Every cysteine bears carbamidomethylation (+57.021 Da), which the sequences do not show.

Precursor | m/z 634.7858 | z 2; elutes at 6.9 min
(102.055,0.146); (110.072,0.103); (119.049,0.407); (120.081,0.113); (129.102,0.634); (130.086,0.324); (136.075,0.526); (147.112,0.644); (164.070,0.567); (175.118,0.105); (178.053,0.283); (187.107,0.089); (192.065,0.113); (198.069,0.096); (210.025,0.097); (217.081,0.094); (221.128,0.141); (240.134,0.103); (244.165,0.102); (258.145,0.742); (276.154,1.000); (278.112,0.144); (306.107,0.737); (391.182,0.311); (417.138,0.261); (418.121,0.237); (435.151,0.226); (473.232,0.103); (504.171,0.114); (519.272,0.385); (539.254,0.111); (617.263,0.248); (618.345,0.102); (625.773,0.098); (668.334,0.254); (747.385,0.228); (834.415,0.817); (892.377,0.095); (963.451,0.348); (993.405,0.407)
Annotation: 147.112 = y1 +K; 276.154 = y2 +E; 391.182 = y3 +D; 519.272 = y4 +K; 618.345 = y5 +V; 747.385 = y6 +E; 834.415 = y7 +S; 963.451 = y8 +E; 539.254 = y9^2 +N; 192.065 = b1 +[Formyl]-Y; 306.107 = b2 +N; 435.151 = b3 +E; 993.405 = b8; 129.102 = y1-H2O; 130.086 = y1-NH3; 258.145 = y2-H2O; 473.232 = y8-H2O^2; 417.138 = b3-H2O; 418.121 = b3-NH3; 504.171 = b4-H2O; 164.070 = a1; 278.112 = a2; 625.773 = parent-H2O^2; 217.081 = int ES; 102.055 = Imm-E; 136.075 = Imm-Y
Sequences that fit:
* [Formyl]-YNESEVKDEK (prob. 85%)
Mods: formylation on the N-terminus
Chemical formula: C53H81N13O23
Theoretical neutral mass: 1267.5568 Da
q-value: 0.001
Protein's organism: Dictyostelium discoideum

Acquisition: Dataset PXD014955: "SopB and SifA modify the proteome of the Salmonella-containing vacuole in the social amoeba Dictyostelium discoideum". The study covers Dictyostelium discoideum and Salmonella enterica subsp. enterica serovar Typhimurium str. 14028S. The sample: fraction: gel slice 1. Digested with trypsin. The instrument in this experiment was Q Exactive; ions were fragmented by HCD.